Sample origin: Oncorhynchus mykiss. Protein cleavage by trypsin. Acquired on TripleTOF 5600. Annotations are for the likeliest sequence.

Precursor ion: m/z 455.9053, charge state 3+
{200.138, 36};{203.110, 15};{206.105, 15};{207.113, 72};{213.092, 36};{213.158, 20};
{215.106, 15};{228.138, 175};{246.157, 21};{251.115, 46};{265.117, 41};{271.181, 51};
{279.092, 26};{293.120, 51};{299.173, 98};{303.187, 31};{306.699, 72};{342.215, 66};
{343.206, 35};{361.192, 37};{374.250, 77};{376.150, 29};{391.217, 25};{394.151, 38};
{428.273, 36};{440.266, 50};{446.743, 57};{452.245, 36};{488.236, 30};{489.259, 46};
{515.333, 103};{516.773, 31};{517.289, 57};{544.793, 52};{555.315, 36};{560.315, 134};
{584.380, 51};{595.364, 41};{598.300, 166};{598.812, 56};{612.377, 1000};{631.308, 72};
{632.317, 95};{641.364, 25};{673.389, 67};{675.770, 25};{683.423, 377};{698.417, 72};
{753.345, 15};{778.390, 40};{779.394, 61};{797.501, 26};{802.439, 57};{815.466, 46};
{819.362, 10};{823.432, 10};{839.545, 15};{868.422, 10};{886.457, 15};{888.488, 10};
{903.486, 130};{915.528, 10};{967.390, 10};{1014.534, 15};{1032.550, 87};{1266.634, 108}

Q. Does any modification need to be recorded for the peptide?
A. No reportable modification.

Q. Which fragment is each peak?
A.
- 374.25: y3+ +ARK
- 560.32: y5+ +AD
- 673.39: y6+ +L
- 802.44: y7+ +E
- 903.49: y8+ +T
- 452.25: y8++
- 516.77: y9++ +E
- 598.30: y10++ +Y
- 1266.63: y11+ +A
- 886.46: y8-NH3+
- 1014.53: y9-H2O+

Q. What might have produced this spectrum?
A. VAYETELADARK (very high, 99%)

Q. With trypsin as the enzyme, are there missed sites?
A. 1 left uncut: after R11.

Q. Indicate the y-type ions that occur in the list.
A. y3, y5, y6, y7, y8, y9, y10 and y11.

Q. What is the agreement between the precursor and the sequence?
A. m/z calculated: 455.9051. Resulting error: +0.3 ppm.